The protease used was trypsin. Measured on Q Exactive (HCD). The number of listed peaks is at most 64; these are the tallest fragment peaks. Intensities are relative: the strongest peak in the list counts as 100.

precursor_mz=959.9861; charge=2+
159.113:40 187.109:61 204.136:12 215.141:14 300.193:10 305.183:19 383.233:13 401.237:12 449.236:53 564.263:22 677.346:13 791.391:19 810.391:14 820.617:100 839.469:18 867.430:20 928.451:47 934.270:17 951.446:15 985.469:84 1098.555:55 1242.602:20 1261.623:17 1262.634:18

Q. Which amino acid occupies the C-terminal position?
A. K, that is, lysine.

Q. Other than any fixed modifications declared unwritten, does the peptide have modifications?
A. No, none.

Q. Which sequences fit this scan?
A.
  SVLTEQYLGHNIDGSTGK	99%

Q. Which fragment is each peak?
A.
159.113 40 a2
187.109 61 b2
204.136 12 y2
215.141 14 LT internal
300.193 10 b3
305.183 19 y3
383.233 13 b4-H2O
401.237 12 b4
449.236 53 y5
564.263 22 y6
677.346 13 y7
791.391 19 y8
810.391 14 y15++
820.617 100 unknown
839.469 18 unknown
867.430 20 unknown
928.451 47 y9
934.270 17 unknown
951.446 15 unknown
985.469 84 y10
1098.555 55 y11
1242.602 20 b11
1261.623 17 y12
1262.634 18 y12 isotope

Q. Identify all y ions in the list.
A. y2, y3, y5, y6, y7, y8, y9, y10, y11, y12 and y15.